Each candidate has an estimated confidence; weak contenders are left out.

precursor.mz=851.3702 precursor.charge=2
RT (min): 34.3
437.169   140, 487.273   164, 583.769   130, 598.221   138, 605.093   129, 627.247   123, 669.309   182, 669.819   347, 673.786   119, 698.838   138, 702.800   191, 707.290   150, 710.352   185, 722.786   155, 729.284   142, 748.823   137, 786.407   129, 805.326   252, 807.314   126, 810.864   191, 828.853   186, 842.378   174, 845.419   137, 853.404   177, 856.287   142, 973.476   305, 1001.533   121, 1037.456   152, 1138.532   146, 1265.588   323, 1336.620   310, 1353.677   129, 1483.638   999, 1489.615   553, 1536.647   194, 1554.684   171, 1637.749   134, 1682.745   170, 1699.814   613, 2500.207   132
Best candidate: VLSEMREQYEAM(ox)AE, very strong
Precursor error: -7.5 ppm
Matched intensity: 38%
Cleavages seen: 7 of 13
Neutral mass: 1700.726 Da
Identified fragments: [(437.169, "y_4"), (729.284, "y_6"), (842.378, "precursor-H2O(2+)"), (845.419, "b_7"), (973.476, "b_8"), (1265.588, "b_10"), (1336.620, "b_11"), (1483.638, "b_12"), (1489.615, "y_12"), (1554.684, "b_13")]

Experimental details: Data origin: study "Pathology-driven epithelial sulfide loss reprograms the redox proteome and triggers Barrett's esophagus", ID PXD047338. The analysed material came from Homo sapiens. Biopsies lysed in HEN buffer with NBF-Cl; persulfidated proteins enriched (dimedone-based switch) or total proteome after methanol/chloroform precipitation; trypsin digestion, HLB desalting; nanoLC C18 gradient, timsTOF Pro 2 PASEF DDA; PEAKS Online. The sample: material: esophageal biopsy. The peptides come from proteins digested with trypsin. These spectra were measured on timsTOF Pro 2.